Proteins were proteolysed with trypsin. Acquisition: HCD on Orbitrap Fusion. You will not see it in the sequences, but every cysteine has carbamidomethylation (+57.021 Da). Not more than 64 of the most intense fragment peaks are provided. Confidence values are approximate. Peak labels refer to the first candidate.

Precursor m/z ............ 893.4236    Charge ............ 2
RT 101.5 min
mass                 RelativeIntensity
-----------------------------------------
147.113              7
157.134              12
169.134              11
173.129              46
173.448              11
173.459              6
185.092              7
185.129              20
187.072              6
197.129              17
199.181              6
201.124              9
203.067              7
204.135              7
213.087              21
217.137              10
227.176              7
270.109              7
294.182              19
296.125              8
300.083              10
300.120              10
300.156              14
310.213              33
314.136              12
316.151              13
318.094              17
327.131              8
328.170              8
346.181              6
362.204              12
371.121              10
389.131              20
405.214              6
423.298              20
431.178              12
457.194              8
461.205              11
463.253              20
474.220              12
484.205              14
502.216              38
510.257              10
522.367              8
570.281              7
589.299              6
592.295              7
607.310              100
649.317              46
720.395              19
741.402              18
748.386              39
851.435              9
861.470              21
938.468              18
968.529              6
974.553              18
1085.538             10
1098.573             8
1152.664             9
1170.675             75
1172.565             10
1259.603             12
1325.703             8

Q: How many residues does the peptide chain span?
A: It contains 17 residues.

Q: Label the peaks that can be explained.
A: y1 (147.113), a2 (173.129), b2 (201.124), internal GPD (270.109), y2 (294.182), internal PSE-H2O (296.125), internal PDS (300.120), internal PSE (314.136), internal GGPD (327.131), y3-H2O (405.214), internal PSEF (461.205), y4 (510.257), y5-H2O (589.299), y5 (607.310), y6 (720.395), y7 (851.435), y8 (938.468), y9 (1085.538), y10 (1172.565), y11 (1259.603)

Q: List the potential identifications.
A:
* SIGGPDSSFSMLPSEFK | very strong, 99%
Looks chimeric with: IADSDLPVLIVGETGTGK/2 at m/z 892.99, with b2 (185.129), y2 (204.135), b3 (300.156), y4 (362.204), y5 (463.253), b5 (502.216), y6 (592.295), y7 (649.317), y8 (748.386), y9 (861.470), y10 (974.553), y12 (1170.675)